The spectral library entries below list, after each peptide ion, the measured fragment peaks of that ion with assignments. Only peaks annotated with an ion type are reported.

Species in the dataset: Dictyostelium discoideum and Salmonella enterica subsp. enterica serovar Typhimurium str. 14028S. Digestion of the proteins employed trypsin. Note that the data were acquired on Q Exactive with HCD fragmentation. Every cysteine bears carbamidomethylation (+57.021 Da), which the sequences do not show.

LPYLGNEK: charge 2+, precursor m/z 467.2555
mass=102.055, height=1 immonium E
mass=129.102, height=12 y1-H2O
mass=130.086, height=6 y1-NH3
mass=136.075, height=18 immonium Y
mass=147.112, height=9 y1
mass=183.149, height=19 a2
mass=211.143, height=14 b2
mass=233.128, height=41 int. PY-CO
mass=244.092, height=2 int. NE
mass=249.159, height=6 int. YL-CO
mass=258.144, height=5 y2-H2O
mass=261.122, height=21 int. PY
mass=276.156, height=3 y2
mass=277.154, height=3 int. YL
mass=285.155, height=2 int. LGN
mass=373.170, height=1 y3-NH3
mass=374.207, height=8 b3
mass=390.199, height=5 y3
mass=402.202, height=2 y7-NH3²⁺
mass=410.712, height=100 y7²⁺
mass=414.197, height=4 int. LGNE
mass=430.192, height=3 y4-NH3
mass=447.218, height=33 y4
mass=542.292, height=2 y5-H2O
mass=543.277, height=3 y5-NH3
mass=560.302, height=63 y5
mass=674.310, height=4 int. PYLGNE
mass=705.358, height=2 y6-H2O
mass=723.364, height=72 y6
mass=802.406, height=2 y7-H2O
mass=820.418, height=34 y7
Conf.: 99%

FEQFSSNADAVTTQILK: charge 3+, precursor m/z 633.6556
mass=101.071, height=33 immonium Q
mass=120.080, height=62 immonium F
mass=129.101, height=16 y1-H2O
mass=130.086, height=11 y1-NH3
mass=147.112, height=33 y1
mass=249.122, height=27 a2
mass=258.107, height=9 int. ADA
mass=260.195, height=18 y2
mass=277.117, height=25 b2
mass=313.149, height=13 int. TTQ-H2O
mass=331.160, height=19 int. TTQ
mass=343.197, height=7 int. TQI
mass=373.278, height=9 y3
mass=405.174, height=32 b3
mass=444.242, height=15 int. TTQI
mass=501.336, height=9 y4
mass=552.241, height=16 b4
mass=602.383, height=28 y5
mass=639.271, height=9 b5
mass=703.431, height=100 y6
mass=802.499, height=37 y7
mass=873.535, height=20 y8
mass=1026.402, height=4 b9
Conf.: 99%